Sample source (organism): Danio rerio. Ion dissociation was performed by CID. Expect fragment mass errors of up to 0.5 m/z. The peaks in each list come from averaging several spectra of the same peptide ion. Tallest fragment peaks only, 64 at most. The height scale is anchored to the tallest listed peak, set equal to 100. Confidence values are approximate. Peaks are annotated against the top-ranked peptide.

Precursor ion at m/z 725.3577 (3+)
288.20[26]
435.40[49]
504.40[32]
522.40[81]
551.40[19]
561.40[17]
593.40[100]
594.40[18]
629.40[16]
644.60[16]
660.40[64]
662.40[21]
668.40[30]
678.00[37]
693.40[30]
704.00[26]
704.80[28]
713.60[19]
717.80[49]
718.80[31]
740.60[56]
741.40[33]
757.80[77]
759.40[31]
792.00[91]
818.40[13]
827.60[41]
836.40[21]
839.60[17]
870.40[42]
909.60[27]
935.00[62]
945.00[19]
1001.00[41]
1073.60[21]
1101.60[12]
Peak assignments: 288.20 [y2], 435.40 [y3], 522.40 [y4], 593.40 [y5], 740.60 [y6], 839.60 [y7], 1101.60 [y9], 551.40 [y9^2], 629.40 [y11^2], 693.40 [y12^2], 757.80 [y13^2], 836.40 [y15^2], 909.60 [y16^2], 504.40 [b4], 561.40 [b5], 660.40 [b6], 1073.60 [b10], 668.40 [b12^2], 717.80 [b13^2], 870.40 [b16^2], 935.00 [b17-H2O^2], 594.40 [y5 13C], 741.40 [y6 13C]
Best match: DLQFGVEQGVDM[Oxidation]VFASFIR
Estimated confidence: 0.99
Also possible: none
Molecular formula: C98H148N24O30S; Intensity explained: 69%